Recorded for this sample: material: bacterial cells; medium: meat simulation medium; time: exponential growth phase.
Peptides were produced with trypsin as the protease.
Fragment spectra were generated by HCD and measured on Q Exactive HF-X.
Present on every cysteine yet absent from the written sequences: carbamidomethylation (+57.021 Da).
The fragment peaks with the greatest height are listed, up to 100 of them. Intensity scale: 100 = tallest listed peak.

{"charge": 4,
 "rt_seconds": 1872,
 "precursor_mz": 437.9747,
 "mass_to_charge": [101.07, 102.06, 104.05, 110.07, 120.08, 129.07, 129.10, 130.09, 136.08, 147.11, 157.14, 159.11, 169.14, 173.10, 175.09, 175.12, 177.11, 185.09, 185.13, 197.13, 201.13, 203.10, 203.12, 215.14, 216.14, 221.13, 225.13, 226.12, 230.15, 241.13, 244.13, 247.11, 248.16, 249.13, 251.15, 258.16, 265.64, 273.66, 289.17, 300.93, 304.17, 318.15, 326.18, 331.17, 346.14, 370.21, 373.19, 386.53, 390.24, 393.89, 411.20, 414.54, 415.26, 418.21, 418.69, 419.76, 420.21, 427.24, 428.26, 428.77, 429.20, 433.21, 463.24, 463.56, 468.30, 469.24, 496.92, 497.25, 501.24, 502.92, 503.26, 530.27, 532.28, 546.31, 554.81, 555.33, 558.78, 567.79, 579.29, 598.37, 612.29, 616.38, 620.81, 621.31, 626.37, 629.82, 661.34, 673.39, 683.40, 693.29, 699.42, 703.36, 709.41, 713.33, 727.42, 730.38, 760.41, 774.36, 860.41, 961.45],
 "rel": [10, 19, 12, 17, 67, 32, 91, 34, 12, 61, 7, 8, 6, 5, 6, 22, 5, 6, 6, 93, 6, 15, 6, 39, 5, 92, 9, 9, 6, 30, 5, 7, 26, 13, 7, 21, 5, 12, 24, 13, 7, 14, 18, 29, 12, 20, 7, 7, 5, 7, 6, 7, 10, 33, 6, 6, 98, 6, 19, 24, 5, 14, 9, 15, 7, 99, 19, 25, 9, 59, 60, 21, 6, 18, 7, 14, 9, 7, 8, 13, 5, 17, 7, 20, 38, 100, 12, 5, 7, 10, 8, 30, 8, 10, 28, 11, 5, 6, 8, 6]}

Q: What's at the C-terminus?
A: It is arginine (R).

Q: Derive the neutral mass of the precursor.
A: In daltons, 1747.870, from (m/z − 1.00728) × 4.

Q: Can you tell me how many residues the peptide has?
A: 14 residues long.

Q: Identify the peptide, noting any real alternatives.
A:
  EITFTRPNEDKENR - secure, 99%

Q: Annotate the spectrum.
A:
a1 102.06
F immonium 120.08
y1 175.12
a2 215.14
b2-H2O 225.13
y4²⁺ 273.66
y2 289.17
b3-H2O 326.18
y5²⁺ 331.17
y9³⁺ 386.53
y3 418.21
y10³⁺ 420.21
y11³⁺ 469.24
internal-RPNE 497.25
y8²⁺ 501.24
y12³⁺ 502.92
y12³⁺ 13C 503.26
y4 546.31
y9²⁺ 579.29
y10-H2O²⁺ 620.81
y10-NH3²⁺ 621.31
y10²⁺ 629.82
y5 661.34
y11²⁺ 703.36

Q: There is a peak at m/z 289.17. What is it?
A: m/z 289.17 corresponds to y2, i.e. the last 2 residues (NR), charge 1+.

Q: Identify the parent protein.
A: Large ribosomal subunit protein uL6 (rplF, A0A2R7ZUG4, Carnobacterium divergens), residues 49 to 62.

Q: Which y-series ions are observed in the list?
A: y1, y2, y3, y4, y5, y8, y9, y10, y11 and y12.